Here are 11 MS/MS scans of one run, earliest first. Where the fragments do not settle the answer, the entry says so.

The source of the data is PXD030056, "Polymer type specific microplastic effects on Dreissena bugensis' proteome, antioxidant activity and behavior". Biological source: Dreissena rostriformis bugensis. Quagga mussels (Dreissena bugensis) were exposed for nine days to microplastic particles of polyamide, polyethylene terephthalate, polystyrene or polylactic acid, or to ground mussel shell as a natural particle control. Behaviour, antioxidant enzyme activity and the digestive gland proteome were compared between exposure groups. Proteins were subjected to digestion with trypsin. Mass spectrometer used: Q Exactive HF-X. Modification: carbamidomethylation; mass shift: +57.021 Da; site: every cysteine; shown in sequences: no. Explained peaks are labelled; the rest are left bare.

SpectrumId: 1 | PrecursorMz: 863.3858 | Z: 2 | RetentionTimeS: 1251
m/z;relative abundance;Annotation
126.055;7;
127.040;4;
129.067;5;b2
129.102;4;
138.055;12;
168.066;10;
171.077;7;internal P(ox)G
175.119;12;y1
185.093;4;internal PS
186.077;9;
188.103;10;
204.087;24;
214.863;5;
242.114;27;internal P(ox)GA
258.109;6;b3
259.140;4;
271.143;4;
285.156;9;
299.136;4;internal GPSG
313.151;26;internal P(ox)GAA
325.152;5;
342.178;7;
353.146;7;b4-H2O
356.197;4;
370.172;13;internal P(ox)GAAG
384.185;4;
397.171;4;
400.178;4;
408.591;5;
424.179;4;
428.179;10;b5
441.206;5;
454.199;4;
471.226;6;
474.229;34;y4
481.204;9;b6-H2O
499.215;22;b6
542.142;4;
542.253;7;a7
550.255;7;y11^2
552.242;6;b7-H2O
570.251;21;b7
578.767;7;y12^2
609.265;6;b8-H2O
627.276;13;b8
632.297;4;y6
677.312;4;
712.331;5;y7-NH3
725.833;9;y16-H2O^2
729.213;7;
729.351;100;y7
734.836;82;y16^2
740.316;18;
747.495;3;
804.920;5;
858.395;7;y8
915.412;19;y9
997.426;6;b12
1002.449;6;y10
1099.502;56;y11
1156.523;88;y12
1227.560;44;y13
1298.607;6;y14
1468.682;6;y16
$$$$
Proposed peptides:
1) AGEP(ox)GAAGPSGEPGTP(ox)GER: moderate
Precursor neutral mass: 1724.757 Da

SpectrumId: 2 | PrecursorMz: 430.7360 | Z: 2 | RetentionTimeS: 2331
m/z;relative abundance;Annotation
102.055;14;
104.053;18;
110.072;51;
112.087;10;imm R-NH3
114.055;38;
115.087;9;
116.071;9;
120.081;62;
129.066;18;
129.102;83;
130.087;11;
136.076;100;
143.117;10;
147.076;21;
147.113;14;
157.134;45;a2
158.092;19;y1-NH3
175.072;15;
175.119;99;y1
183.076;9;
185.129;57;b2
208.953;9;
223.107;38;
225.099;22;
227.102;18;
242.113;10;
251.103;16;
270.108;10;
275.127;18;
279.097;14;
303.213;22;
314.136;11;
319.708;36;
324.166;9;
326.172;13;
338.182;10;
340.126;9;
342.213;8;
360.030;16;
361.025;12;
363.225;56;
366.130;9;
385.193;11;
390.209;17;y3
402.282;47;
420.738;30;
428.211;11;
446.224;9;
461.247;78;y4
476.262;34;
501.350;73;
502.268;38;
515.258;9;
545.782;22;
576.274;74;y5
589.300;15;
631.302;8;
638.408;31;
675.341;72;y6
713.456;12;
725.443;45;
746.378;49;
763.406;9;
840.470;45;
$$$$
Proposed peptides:
1) AIVDASQR as its M+1 isotope: very high
PTMs: none | Chemical formula: C35H62N12O13 | Calculated monoisotopic mass: 858.4559 Da | Protein: Uncharacterized protein (DPMN_119852, A0A9D4GIV3) | Position in protein: 49-56 | Precursor neutral mass: 859.457 Da (M+1 peak) | Order not fixed by the main ion series: A1-I2, S6-Q7

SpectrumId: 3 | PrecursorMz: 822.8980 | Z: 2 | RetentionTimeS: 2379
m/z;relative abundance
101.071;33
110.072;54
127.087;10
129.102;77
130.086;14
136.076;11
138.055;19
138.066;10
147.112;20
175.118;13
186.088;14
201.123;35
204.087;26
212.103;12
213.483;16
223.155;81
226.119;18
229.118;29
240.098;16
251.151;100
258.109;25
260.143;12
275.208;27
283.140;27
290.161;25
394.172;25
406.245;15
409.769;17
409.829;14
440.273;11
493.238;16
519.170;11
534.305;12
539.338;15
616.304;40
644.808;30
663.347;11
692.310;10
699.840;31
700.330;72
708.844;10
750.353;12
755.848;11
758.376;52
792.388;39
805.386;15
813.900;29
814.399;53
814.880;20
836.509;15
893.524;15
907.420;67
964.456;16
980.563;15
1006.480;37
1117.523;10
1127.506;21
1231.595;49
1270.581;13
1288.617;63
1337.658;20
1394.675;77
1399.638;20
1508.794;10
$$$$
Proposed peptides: unidentified
Precursor neutral mass: 1643.781 Da

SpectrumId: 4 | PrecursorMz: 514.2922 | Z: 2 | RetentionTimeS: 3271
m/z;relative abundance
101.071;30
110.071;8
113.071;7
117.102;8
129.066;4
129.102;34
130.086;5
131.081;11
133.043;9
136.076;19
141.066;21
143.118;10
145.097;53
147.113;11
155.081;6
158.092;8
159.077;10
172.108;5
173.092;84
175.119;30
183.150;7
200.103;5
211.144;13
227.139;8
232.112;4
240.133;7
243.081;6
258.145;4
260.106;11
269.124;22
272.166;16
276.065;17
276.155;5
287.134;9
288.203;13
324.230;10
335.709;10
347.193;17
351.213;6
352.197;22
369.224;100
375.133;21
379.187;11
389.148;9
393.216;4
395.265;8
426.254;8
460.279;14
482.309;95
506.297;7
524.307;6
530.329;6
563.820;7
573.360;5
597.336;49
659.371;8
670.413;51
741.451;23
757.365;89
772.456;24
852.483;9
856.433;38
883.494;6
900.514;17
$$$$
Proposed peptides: not identified
Precursor neutral mass: 1026.570 Da

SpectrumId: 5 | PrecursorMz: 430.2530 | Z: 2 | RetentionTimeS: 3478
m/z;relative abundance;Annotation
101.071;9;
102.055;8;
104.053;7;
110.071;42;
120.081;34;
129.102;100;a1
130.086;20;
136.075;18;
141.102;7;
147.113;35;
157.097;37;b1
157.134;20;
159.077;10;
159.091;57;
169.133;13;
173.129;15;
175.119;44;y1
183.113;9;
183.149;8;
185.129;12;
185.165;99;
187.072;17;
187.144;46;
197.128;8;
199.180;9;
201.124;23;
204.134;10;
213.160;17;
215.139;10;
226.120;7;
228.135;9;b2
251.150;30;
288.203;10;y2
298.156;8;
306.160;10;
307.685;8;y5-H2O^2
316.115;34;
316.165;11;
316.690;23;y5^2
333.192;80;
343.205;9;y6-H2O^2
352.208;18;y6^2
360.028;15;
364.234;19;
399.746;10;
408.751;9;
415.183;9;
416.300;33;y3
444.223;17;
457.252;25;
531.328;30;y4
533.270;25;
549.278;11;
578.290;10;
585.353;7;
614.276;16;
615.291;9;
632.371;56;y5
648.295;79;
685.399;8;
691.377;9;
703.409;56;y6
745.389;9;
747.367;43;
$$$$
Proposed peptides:
1) (carb)-LATDKLR: high
PTMs: carbamylation on the N-terminus | Chemical formula: C36H66N12O12 | Calculated monoisotopic mass: 858.4923 Da | Protein: Large ribosomal subunit protein uL13 (DPMN_051088, A0A9D4CH97) | Position in protein: 173-179 | Precursor neutral mass: 858.491 Da | Order not fixed by the main ion series: none

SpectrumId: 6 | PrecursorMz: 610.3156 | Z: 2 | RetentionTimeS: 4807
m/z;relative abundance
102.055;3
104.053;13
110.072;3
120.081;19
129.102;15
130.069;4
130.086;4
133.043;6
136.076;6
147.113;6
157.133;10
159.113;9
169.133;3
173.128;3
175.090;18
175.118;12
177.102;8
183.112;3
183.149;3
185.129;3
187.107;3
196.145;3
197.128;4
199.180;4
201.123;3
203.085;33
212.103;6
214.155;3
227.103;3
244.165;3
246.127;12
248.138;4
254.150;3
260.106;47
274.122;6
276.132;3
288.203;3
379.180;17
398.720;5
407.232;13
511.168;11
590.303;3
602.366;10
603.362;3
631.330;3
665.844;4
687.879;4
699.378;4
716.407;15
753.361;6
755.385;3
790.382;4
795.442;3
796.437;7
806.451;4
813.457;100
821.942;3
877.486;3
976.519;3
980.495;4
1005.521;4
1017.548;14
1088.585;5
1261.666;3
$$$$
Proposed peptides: unknown
Precursor neutral mass: 1218.617 Da

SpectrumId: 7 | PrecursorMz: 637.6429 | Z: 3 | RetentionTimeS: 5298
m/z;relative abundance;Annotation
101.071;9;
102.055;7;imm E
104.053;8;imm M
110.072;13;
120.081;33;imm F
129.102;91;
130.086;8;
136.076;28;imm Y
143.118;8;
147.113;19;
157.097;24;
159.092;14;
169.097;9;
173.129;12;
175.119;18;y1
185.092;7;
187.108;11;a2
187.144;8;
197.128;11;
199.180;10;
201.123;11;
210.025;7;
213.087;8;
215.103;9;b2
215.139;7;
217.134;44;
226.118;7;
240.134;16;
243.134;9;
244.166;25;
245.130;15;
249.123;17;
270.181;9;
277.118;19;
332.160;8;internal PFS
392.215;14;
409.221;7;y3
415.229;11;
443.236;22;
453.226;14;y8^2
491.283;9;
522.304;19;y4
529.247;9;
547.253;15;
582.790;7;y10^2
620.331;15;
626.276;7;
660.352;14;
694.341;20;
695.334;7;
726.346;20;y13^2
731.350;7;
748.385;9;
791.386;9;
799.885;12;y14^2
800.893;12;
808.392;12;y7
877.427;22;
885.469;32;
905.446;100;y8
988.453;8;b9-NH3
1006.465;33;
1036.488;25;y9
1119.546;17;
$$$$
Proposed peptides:
1) VDPFSAEKMPNGDIYAR as its M+1 isotope: very high
PTMs: none | Chemical formula: C84H128N22O27S | Calculated monoisotopic mass: 1908.9040 Da | Protein: N-acyl-aliphatic-L-amino acid amidohydrolase (DPMN_118105, A0A9D4GMI3) | Position in protein: 86-102 | Precursor neutral mass: 1909.907 Da (M+1 peak) | Order not fixed by the main ion series: V1-D2, S5-E7, N11-D13, Y15-A16

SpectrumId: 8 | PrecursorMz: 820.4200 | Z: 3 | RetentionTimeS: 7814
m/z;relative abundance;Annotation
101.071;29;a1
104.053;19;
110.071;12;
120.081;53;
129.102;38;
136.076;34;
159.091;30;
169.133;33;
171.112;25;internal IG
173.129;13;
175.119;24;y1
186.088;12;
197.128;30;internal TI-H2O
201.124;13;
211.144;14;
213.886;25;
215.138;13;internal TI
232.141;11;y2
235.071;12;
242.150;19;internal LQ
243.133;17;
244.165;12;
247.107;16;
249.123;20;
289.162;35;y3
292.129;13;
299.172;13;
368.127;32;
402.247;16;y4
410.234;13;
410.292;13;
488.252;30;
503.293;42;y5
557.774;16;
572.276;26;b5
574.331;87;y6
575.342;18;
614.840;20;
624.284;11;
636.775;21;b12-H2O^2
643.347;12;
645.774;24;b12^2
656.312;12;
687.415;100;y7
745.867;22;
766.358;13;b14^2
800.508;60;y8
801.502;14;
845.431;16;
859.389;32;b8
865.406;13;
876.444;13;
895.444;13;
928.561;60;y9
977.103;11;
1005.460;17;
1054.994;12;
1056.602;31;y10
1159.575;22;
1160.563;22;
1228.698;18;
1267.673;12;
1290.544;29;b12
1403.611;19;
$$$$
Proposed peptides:
1) QRSEASGE(me)TTNDLQQLLATIGGR: low
2) QRSE(me)ASGETTNDLQQLLATIGGR: very low
3) QR(me)SEASGETTNDLQQLLATIGGR: very low
4) QRSEASGETTND(me)LQQLLATIGGR: very low
These differ only in where the modification sits.
Protein: Coiled-coil domain-containing protein 22 homolog (DPMN_115565, A0A9D4KLF0) | Position in protein: 270-292 | Precursor neutral mass: 2458.238 Da

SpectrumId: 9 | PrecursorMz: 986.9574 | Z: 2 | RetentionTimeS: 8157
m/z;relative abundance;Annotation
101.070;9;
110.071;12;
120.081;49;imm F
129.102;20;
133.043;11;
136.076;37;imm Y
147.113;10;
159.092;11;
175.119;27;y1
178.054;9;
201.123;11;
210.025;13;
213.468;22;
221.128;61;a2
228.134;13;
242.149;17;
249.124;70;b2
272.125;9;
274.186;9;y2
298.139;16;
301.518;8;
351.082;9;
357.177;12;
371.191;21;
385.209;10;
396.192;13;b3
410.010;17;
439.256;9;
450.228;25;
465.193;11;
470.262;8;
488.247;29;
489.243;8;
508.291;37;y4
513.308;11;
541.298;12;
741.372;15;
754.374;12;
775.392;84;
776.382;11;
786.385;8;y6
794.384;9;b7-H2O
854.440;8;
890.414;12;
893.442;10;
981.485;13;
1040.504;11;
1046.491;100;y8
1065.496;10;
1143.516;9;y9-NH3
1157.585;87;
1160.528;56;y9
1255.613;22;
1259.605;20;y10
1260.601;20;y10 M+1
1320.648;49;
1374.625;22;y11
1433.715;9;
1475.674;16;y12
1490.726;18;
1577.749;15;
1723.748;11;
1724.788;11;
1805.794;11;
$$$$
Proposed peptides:
1) TFFTTDVNPYYDSFVR as its M+1 isotope: very high
PTMs: none | Chemical formula: C93H126N20O28 | Calculated monoisotopic mass: 1970.9050 Da | Protein: leucine--tRNA ligase (DPMN_112863, A0A9D4KH66) | Position in protein: 203-218 | Precursor neutral mass: 1971.900 Da (M+1 peak) | Order not fixed by the main ion series: T1-F2, P9-Y10, Y11-D12, S13-F14

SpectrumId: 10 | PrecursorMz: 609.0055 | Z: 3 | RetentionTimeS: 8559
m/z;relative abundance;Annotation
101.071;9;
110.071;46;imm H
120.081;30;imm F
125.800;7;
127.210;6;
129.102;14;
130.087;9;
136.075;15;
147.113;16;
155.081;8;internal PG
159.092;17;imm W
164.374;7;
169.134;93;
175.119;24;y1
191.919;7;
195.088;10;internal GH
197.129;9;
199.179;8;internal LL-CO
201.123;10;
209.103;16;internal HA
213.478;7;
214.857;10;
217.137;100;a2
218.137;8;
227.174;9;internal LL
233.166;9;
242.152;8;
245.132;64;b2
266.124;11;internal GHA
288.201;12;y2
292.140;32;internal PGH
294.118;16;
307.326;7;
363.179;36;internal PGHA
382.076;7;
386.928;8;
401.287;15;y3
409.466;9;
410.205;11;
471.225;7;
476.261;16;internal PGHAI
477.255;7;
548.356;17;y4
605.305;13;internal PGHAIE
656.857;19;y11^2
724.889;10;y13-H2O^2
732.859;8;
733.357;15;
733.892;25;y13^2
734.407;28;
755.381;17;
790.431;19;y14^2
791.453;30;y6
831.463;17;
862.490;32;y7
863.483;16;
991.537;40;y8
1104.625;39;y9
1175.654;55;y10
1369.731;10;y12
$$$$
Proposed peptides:
1) LMIPGHAIEAGWFLLR as its M+1 isotope: very high
PTMs: none | Chemical formula: C87H134N22O19S | Calculated monoisotopic mass: 1822.9916 Da | Precursor neutral mass: 1823.995 Da (M+1 peak) | Order not fixed by the main ion series: L1-M2, G11-W12

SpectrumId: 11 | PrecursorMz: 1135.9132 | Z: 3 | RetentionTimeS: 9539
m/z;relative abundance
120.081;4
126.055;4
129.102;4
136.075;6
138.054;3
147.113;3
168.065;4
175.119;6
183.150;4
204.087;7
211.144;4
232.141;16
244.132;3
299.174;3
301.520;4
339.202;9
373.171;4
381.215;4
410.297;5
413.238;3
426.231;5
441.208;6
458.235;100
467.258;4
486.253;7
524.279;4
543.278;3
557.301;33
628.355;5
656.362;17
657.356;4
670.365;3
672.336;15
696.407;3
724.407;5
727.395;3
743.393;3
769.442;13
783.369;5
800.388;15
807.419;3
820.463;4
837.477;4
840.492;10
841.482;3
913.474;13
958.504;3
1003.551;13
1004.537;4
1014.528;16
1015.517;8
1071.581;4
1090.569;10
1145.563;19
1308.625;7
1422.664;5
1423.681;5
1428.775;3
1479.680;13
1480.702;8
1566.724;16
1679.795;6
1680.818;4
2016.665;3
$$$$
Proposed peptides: no reliable match
Precursor neutral mass: 3404.718 Da